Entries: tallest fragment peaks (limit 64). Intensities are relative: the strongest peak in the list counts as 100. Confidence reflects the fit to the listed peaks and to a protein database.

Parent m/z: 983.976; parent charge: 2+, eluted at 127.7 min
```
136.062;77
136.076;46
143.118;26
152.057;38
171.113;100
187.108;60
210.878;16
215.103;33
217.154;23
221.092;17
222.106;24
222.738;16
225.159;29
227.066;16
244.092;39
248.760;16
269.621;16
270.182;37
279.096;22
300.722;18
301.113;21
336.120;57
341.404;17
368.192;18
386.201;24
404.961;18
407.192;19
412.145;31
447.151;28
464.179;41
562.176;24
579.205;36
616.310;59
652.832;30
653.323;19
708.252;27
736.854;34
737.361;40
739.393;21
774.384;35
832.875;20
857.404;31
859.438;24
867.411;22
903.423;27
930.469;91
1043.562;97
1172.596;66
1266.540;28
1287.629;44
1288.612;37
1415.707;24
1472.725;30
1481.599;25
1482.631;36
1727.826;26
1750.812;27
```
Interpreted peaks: Y immonium = 136.076, a2 = 143.118, b2 = 171.113, y2 = 217.154, b3 = 270.182, int(DQG) = 301.113, int(GYD) = 336.120, int(AVSQ) = 386.201, int(DQGY) = 464.179, b6 = 616.310, b14(2+) = 736.854, b14(2+) M+1 = 737.361, b8 = 859.438, b9 = 930.469, b10 = 1043.562, b11 = 1172.596, b12 = 1287.629, b13 = 1415.707, b14 = 1472.725, b16 = 1750.812
Candidate peptides:
- VAVSQMKDAIEDQGYDVV | 99%
Monoisotopic mass: 1965.9354 Da
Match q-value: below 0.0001
Order taken from the database: V1-A2, S4-M6, K7-D8, Y15-D16

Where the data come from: The specimen is from Staphylococcus aureus. The sample: material: cytoplasmic proteins; method: label-free nanoLC-MS/MS. Proteins were digested with trypsin.